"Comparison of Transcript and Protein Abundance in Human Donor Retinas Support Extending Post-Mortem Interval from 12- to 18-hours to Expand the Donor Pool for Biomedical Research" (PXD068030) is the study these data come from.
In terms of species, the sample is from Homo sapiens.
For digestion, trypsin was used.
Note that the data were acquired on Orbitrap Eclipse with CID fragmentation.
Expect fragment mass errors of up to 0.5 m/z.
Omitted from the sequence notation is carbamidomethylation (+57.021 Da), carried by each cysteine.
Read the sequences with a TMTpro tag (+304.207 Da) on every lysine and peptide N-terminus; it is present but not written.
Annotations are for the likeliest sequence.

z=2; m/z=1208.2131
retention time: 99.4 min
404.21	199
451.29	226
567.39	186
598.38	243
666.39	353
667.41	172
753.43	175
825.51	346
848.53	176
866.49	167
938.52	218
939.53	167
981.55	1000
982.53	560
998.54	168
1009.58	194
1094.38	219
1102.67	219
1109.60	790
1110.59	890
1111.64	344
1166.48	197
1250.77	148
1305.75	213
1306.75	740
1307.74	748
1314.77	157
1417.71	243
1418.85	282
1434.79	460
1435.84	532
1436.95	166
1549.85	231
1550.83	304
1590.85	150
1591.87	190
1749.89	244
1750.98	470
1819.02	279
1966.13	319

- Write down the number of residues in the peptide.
  16 residues in total.

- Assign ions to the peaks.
  451.29	y1 +K
598.38	y2 +F
825.51	y4 +NL
938.52	y5 +L
1009.58	y6 +A
1110.59	y7 +T
1306.75	y9 +PV
1434.79	y10 +Q
1549.85	y11 +D
1749.89	y13 +SL
404.21	b1 +V
567.39	b2 +Y
666.39	b3 +V
753.43	b4 +S
866.49	b5 +L
981.55	b6 +D
1109.60	b7 +Q
1305.75	b9 +PV
1590.85	b12 +TAL
1417.71	y10-NH3
848.53	b5-H2O
667.41	b3 M+1
939.53	y5 M+1
982.53	b6 M+1
1111.64	y7 M+1
1307.74	y9 M+1

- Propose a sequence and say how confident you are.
  VYVSLDQPVTALNLFK
Posterior probability: 99%

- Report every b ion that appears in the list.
  b1, b2, b3, b4, b5, b6, b7, b9 and b12.

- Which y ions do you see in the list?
  y1, y2, y4, y5, y6, y7, y9, y10, y11 and y13.